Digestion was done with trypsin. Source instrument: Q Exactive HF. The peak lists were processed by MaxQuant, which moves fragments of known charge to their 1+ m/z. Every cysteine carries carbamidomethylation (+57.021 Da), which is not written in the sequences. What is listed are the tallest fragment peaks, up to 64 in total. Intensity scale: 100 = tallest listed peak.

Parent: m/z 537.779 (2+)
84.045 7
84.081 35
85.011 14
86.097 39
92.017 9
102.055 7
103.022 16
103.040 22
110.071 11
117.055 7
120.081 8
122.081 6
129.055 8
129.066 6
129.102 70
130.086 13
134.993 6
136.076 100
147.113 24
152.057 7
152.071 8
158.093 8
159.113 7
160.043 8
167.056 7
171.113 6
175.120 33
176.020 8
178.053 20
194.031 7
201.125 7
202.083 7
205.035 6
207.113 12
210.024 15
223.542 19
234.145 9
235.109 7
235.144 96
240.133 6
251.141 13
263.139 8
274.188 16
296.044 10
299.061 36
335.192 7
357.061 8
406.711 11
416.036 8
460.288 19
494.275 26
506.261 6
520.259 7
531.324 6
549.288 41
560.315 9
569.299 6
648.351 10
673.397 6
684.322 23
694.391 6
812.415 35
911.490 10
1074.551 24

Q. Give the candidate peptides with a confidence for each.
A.
1. YVKDTFSSK 0.99

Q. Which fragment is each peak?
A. 147.113: y1, 234.145: y2, 569.299: y5, 684.322: y6, 812.415: y7, 406.711: y7++, 911.490: y8, 263.139: b2, 506.261: b4, 129.102: y1-H2O, 130.086: y1-NH3, 235.144: a2, 1074.551: p, 84.081: Imm-K-NH3, 120.081: Imm-F, 136.076: Imm-Y

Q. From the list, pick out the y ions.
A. y1, y2, y5, y6, y7 and y8.

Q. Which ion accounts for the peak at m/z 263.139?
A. The peak at m/z 263.139 is b2: the first 2 residues (YV), charge 1+.

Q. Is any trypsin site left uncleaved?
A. Missed cleavages: 1; C-terminal to K3.